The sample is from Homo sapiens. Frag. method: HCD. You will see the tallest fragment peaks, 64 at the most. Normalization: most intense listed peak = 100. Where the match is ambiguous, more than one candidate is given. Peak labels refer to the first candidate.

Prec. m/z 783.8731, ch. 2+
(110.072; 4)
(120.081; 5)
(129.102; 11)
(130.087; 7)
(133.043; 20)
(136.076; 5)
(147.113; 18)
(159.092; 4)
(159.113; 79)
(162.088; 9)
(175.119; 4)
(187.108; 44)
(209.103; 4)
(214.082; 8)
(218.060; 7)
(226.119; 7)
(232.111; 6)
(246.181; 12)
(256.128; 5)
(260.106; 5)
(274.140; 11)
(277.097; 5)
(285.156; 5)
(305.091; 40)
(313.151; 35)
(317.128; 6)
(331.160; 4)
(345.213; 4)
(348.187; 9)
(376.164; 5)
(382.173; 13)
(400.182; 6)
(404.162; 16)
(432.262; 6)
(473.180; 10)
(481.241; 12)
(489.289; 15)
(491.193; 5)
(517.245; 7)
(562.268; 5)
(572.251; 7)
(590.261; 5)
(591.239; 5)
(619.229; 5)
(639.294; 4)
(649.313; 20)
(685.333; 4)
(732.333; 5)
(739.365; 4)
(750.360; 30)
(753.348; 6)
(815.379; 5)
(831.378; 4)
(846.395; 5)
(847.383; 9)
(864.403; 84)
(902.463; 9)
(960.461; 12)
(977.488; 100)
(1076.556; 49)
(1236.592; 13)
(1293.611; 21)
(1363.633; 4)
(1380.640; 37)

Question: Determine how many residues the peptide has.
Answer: The peptide has 14 residues.

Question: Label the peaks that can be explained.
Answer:
- 147.11: y1
- 246.18: y2
- 432.26: y3
- 649.31: y5
- 750.36: y6
- 864.40: y7
- 977.49: y8
- 1076.56: y9
- 1236.59: y10
- 1293.61: y11
- 1380.64: y12
- 187.11: b2
- 274.14: b3
- 331.16: b4
- 491.19: b5
- 590.26: b6
- 129.10: y1-H2O
- 130.09: y1-NH3
- 846.40: y7-H2O
- 847.38: y7-NH3
- 960.46: y8-NH3
- 256.13: b3-H2O
- 313.15: b4-H2O
- 473.18: b5-H2O
- 572.25: b6-H2O
- 685.33: b7-H2O
- 159.11: a2
- 562.27: a6
- 218.06: int(GC(+57.02))
- 232.11: int(C(+57.02)V-CO)
- 260.11: int(C(+57.02)V)
- 305.09: int(SGC(+57.02))
- 317.13: int(GC(+57.02)V)
- 404.16: int(VSGC(+57.02))
- 133.04: imm. C(cam)
- 159.09: imm. W

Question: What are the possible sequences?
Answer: SVSGC(+57.02)VINTC(+57.02)GWVK [secure, 99%]

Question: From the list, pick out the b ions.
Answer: b2, b3, b4, b5 and b6.